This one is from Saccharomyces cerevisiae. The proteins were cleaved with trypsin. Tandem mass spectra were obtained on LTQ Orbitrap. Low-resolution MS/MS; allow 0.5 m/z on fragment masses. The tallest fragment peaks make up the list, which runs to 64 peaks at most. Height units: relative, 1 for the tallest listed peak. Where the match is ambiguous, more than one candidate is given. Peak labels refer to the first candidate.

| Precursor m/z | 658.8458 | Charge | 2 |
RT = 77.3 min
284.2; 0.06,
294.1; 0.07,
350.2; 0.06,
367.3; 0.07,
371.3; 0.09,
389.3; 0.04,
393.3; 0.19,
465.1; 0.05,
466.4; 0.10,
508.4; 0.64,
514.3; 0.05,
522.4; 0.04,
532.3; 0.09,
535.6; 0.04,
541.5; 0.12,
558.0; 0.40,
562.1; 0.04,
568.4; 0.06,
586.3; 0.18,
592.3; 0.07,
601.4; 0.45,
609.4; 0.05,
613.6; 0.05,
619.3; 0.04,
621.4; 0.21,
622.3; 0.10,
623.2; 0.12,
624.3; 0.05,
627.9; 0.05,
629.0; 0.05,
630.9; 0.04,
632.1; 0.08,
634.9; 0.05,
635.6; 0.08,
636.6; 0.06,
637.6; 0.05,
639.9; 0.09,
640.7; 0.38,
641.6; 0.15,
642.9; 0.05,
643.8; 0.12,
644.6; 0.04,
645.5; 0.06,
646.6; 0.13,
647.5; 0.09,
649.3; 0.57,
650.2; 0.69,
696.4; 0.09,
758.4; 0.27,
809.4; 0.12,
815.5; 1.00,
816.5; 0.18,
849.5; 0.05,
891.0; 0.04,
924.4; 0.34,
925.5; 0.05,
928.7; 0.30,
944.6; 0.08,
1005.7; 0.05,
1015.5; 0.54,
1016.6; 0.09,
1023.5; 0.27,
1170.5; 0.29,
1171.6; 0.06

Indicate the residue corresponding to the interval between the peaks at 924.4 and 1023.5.
The observed gap, 99.1, agrees with the residue mass of valine (V), 99.1.

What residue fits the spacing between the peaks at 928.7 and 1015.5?
A gap of 86.8 fits serine (S), residue mass 87.0.

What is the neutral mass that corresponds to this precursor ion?
Using (m/z − 1.00728) × 2, the mass is 1315.677 Da.

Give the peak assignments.
y2 +FK at 294.1, y3 +V at 393.3, y5 +LD at 621.4, y6 +H at 758.4, y7 +G at 815.5, y8 +L at 928.7, y9 +S at 1015.5, y10²⁺ +V at 558.0, y11²⁺ +S at 601.4, b4 at 389.3, b7 +LGH at 696.4, b8 +L at 809.4, b9 +D at 924.4, b10 +V at 1023.5, b11 +F at 1170.5, b3-H2O at 284.2, b4-H2O at 371.3, b6-H2O at 541.5, b10-H2O at 1005.7, y4 or y9²⁺ at 508.4, p-H2O²⁺ at 650.2, y5 isotope at 622.3, y7 isotope at 816.5, b9 isotope at 925.5, y9 isotope at 1016.6, b11 isotope at 1171.6

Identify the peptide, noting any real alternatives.
DSVSLGHLDVFK 99%

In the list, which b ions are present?
b4, b7, b8, b9, b10 and b11.

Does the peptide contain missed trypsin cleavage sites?
Missed sites: 0.